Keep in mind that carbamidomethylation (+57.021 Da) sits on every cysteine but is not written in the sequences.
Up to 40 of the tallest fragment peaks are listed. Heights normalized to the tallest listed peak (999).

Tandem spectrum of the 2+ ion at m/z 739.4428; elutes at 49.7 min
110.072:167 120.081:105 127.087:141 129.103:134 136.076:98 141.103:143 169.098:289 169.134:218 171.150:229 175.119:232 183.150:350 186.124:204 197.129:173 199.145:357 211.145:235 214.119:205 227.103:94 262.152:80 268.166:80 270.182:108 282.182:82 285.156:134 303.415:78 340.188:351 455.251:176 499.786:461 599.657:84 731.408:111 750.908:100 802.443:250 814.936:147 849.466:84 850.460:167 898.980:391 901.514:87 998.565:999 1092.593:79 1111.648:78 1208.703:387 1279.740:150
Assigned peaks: {"175.119": "y1", "262.152": "y2", "731.408": "y6", "802.443": "y7", "901.514": "y8", "998.565": "y9", "499.786": "y9^2+", "1111.648": "y10", "1208.703": "y11", "1279.740": "y12", "199.145": "b2", "270.182": "b3", "171.150": "a2", "141.103": "AP-28 internal", "169.098": "AP internal", "169.134": "PV-28 internal", "183.150": "PL-28 internal", "197.129": "PV internal", "211.145": "PL internal", "268.166": "VAP internal", "282.182": "APL internal"}
Assignment: VVAPLPVAQLVESR, probability 99%
Modified residues: none
Chemical formula: C67H116N18O19
Calculated mass: 1476.8664 Da
Bonds covered: 9 of 13
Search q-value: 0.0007
Protein's organism: Candidatus Nitrospira
Stretches of unproven order: Q9-E12

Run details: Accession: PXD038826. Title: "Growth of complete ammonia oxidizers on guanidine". The analysed material came from Candidatus Nitrospira inopinata. enzyme=trypsin. The instrument in this experiment was Q Exactive HF; ions were fragmented by HCD.